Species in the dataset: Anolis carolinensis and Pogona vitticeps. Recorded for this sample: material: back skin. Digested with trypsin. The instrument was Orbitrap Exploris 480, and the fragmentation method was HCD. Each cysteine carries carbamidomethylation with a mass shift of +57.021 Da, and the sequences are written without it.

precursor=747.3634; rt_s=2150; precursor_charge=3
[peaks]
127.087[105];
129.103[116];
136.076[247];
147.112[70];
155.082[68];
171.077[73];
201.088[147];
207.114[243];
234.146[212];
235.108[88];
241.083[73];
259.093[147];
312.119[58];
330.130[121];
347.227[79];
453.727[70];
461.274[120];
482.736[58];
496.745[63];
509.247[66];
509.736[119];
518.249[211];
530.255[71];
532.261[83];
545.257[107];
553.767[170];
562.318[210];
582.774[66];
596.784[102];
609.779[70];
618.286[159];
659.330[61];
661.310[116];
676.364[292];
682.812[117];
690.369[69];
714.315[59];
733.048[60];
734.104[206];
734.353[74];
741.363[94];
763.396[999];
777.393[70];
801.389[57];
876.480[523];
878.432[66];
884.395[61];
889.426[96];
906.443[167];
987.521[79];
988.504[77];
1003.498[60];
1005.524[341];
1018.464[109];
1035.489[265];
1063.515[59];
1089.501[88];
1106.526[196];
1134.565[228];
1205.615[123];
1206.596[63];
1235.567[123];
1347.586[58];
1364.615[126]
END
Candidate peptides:
1. AYK[Carbamyl]RQSEEAEELSNTNLSK - 90%
Modifications: carbamylation on K3
Chemical formula: C92H150N28O37
Error: -1.5 ppm
Bonds covered: 15 of 18
Ion assignments: 147.112: y1 +K; 234.146: y2 +S; 347.227: y3 +L; 461.274: y4 +N; 676.364: y6 +NT; 763.396: y7 +S; 876.480: y8 +L; 1005.524: y9 +E; 1134.565: y10 +E; 1205.615: y11 +A; 1003.498: y17++; 235.108: b2 +AY; 562.318: b4 +K[Carbamyl]R; 690.369: b5 +Q; 777.393: b6 +S; 906.443: b7 +E; 453.727: b7++; 1035.489: b8 +E; 518.249: b8++; 1106.526: b9 +A; 553.767: b9++; 1235.567: b10 +E; 618.286: b10++; 1364.615: b11 +E; 682.812: b11++; 129.103: y1-H2O; 659.330: y6-NH3; 987.521: y9-H2O; 988.504: y9-NH3; 889.426: b7-NH3; 1018.464: b8-NH3; 509.247: b8-H2O++; 509.736: b8-NH3++; 1089.501: b9-NH3; 545.257: b9-NH3++; 609.779: b10-NH3++; 1347.586: b11-NH3; 207.114: a2; 741.363: parent-H2O+++; 201.088: internal-EA; 241.083: internal-EE-H2O; 259.093: internal-EE; 312.119: internal-EEA-H2O; 330.130: internal-EEA; 136.076: imm(Y)